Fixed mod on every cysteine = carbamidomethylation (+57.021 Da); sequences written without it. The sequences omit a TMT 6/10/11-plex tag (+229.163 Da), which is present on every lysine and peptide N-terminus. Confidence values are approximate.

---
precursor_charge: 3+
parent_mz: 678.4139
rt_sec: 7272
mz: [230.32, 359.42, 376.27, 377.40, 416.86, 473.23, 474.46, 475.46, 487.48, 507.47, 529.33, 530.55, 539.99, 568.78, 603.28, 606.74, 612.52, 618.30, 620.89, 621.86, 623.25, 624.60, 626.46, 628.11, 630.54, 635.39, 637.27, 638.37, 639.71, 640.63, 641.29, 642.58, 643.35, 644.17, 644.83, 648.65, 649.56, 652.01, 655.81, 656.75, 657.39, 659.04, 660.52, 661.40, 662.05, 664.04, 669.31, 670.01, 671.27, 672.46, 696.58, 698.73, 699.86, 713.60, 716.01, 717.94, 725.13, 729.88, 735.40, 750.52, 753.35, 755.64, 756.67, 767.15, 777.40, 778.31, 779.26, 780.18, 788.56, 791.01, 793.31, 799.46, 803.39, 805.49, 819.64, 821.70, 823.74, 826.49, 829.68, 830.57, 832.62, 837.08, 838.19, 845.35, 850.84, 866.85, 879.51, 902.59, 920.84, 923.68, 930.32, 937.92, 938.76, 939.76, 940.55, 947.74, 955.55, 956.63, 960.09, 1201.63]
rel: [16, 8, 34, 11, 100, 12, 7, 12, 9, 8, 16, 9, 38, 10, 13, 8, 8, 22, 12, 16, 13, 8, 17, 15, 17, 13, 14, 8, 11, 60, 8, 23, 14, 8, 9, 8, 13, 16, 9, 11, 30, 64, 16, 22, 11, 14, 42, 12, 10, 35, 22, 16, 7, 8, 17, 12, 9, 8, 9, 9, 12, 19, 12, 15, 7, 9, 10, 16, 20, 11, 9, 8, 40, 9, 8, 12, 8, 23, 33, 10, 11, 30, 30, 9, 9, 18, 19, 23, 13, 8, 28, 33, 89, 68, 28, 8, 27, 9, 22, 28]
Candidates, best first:
1. EVALLAEMDKVK (99%)
Calculated monoisotopic mass: 2032.2211 Da
Precursor error: -0.6 ppm
Intensity explained: 25%
Bond coverage: 10 of 11
From protein: Spermatogenesis-associated serine-rich protein 2 (SPATS2, Q86XZ4)
Protein's organism: Homo sapiens
Neutral mass: 2032.220 Da
Order not shown by the fragments: L5-A6
Explained peaks: 376.27 (y1), 377.40 (y1 isotope), 416.86 (y3 2+), 475.46 (y2), 529.33 (b3), 539.99 (y5 2+), 672.46 (p-H2O 3+), 696.58 (y8 2+), 788.56 (y10 2+), 826.49 (b6), 829.68 (b11 2+), 832.62 (y3), 838.19 (y11 2+), 947.74 (y4), 955.55 (b7), 956.63 (b7 isotope), 1201.63 (b9)

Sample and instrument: Organism(s): Homo sapiens. The digestion used trypsin. MS/MS on Orbitrap Fusion Lumos, fragmentation by CID. Fragments were measured at unit resolution, so match them within 0.5 m/z.